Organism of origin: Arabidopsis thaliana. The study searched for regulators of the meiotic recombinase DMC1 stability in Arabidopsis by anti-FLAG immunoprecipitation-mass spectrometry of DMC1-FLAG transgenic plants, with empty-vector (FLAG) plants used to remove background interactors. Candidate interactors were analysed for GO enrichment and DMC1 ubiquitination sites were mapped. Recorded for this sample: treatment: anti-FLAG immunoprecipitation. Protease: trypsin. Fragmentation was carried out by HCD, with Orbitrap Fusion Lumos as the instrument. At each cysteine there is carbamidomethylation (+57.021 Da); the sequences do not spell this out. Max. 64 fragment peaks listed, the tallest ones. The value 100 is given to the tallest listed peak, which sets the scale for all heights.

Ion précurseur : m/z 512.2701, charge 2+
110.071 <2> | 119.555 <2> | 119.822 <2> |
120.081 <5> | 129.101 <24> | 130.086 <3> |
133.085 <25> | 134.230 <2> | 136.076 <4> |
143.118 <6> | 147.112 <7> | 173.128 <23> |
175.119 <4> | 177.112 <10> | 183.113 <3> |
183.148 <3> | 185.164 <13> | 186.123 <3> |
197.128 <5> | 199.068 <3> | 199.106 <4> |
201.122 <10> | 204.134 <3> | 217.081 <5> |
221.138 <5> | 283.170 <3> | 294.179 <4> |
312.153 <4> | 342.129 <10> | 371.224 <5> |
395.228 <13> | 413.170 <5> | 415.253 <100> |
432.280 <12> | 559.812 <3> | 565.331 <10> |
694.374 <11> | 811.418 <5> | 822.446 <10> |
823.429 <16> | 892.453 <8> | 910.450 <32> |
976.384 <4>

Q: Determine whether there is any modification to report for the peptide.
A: No reportable modification.

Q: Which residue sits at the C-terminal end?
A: Lysine (K)

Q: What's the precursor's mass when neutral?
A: 1022.526 Da, where the mass equals 2 times (m/z − 1.00728).

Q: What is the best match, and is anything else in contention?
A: LSEEGITFK
Confidence: 0.99

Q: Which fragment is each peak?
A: 120.081 [Imm-F] | 129.101 [y1-18] | 130.086 [y1-17] | 147.112 [y1] | 173.128 [a2] | 183.113 [b2-18] | 201.122 [b2] | 283.170 [y5(2+)] | 294.179 [y2] | 312.153 [b3-18] | 395.228 [y3] | 565.331 [y5] | 694.374 [y6] | 910.450 [y8]

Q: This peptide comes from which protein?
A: Type III polyketide synthase C (At4g00040, O81305), residues 258 to 266 (shared; other genes: 4).

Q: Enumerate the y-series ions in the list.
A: y1, y2, y3, y5, y6 and y8.

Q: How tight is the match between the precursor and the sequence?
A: The calculated m/z equals 512.2715; accordingly, the error equals -2.7 ppm.

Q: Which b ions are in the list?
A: b2.